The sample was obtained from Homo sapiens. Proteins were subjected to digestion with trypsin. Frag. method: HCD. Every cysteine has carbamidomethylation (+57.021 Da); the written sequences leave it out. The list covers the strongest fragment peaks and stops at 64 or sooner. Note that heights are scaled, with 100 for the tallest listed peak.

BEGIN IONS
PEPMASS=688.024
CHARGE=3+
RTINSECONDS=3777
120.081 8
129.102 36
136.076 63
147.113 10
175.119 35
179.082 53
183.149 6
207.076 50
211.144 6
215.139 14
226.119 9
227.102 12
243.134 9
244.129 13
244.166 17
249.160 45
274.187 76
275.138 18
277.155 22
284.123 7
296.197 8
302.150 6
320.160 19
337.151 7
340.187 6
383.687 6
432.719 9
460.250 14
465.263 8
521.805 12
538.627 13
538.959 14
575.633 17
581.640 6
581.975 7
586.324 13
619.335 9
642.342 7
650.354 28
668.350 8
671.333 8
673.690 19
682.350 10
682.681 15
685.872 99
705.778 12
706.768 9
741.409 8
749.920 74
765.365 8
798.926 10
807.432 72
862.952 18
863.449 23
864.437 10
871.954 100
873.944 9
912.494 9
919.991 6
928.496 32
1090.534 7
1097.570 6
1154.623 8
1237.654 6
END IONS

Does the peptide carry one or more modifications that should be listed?
Yes. The peptide carries the following: carbamylation on the N-terminus.

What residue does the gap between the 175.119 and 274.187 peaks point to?
The gap is 99.068, which matches valine (V), residue mass 99.068.

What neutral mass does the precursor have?
2061.050 Da, found by subtracting 1.00728 from the m/z and multiplying the difference by 3.

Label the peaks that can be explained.
175.119 y1 +R, 274.187 y2 +V, 460.250 y4 +GE, 465.263 y8^2, 521.805 y9^2 +L, 586.324 y10^2 +E, 650.354 y11^2 +Q, 685.872 y12^2 +A, 749.920 y13^2 +K, 807.432 y14^2 +D, 538.627 y14^3, 871.954 y15^2 +E, 581.640 y15^3, 928.496 y16^2 +L, 619.335 y16^3, 207.076 b1 +[Carbamyl]-Y, 320.160 b2 +L, 912.494 y8-NH3, 1154.623 y10-NH3, 741.409 y13-NH3^2, 798.926 y14-NH3^2, 862.952 y15-H2O^2, 863.449 y15-NH3^2, 919.991 y16-NH3^2, 302.150 b2-H2O, 179.082 a1, 682.350 precursor-NH3^3, 215.139 internal-LE-CO, 243.134 internal-LE, 244.129 internal-DK, 136.076 imm Y, 538.959 y14^3 13C, 581.975 y15^3 13C, 682.681 precursor-NH3^3 13C

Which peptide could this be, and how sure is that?
[Carbamyl]-YLEDKAQELARLEGEVR (high)